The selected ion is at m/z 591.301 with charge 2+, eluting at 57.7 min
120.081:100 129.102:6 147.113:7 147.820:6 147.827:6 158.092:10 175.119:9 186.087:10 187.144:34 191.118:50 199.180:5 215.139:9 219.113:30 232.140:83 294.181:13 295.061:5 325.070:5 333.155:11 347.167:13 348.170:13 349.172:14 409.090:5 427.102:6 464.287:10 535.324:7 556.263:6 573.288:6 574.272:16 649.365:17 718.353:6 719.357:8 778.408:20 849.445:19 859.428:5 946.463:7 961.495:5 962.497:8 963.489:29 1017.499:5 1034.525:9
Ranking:
  FANAENAGLFK, 0.99
Calculated mass: 1180.5877 Da
Share of listed intensity explained: 57%
Backbone bonds with an ion: 9 of 10
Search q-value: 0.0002
Protein: Ran-specific gtpase-activating protein (A0A0F7SY04)
Organism: Phaffia rhodozyma
Measured neutral mass: 1180.587 Da
Order not fixed by the main ion series: G8-L9
Assignments:
m/z 120.081: Imm-F
m/z 129.102: y(1)-H2O
m/z 147.113: y(1)
m/z 158.092: internal AN-CO
m/z 186.087: internal AN
m/z 191.118: a(2)
m/z 219.113: b(2)
m/z 294.181: y(2)
m/z 333.155: b(3)
m/z 464.287: y(4)
m/z 535.324: y(5)
m/z 649.365: y(6)
m/z 778.408: y(7)
m/z 849.445: y(8)
m/z 946.463: y(9)-NH3
m/z 963.489: y(9)
m/z 1017.499: y(10)-NH3
m/z 1034.525: y(10)

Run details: Sample: Phaffia rhodozyma. The sample: strain: CBS 6938; material: cells; time: 12 h culture; extract: K-ε-GG ubiquitin remnant peptide enrichment. Proteins were subjected to digestion with trypsin. Tandem mass spectra were obtained on Q Exactive HF-X by means of HCD fragmentation.